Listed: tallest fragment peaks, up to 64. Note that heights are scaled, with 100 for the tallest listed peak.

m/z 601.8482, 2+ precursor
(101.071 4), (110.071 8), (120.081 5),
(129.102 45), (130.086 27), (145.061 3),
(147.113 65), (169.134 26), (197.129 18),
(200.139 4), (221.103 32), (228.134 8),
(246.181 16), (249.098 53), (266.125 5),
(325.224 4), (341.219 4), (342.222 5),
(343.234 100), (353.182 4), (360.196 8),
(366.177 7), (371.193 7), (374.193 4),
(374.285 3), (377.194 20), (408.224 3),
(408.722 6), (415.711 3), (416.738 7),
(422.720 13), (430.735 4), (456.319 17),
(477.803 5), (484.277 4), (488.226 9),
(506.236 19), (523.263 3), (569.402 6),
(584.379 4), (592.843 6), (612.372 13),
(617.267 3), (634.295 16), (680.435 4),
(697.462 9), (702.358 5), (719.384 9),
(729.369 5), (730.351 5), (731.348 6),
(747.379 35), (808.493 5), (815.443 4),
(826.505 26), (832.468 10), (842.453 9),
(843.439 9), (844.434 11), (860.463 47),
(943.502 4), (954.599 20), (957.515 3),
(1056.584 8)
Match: [Gln->pyro-Glu]-QHKEQLLPVK (confidence 0.99)
Calculated monoisotopic mass: 1201.6819 Da | Error: -0.1 ppm | Backbone bonds with an ion: 8 of 9 | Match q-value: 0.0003
Fragment annotation:
y1 147.113
y2 246.181
y3 343.234
y4 456.319
y5 569.402
y6 697.462
y7 826.505
y8 954.599
y8^2+ 477.803
b2 249.098
b3 377.194
b4 506.236
b5 634.295
b6 747.379
b6^2+ 374.193
b7 860.463
b7^2+ 430.735
b8 957.515
b9 1056.584
y1-18 129.102
y1-17 130.086
y3-18 325.224
y6-17 680.435
y7-18 808.493
b4-18 488.226
b5-17 617.267
b6-18 729.369
b6-17 730.351
b7-18 842.453
b7-17 843.439
a2 221.103
a6 719.384
a7 832.468
parent-18^2+ 592.843
int. PV-28 169.134
int. PV 197.129
int. EQL-18 353.182
int. EQL 371.193
int. EQLL 484.277
int. HKEQ 523.263
Imm-Q 101.071
Imm-H 110.071

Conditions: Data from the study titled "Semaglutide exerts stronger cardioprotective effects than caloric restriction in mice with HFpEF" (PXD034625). Sampled organism(s): Mus musculus. Experimental condition: material: blood plasma. The protease used was trypsin. Fragmentation was carried out by HCD.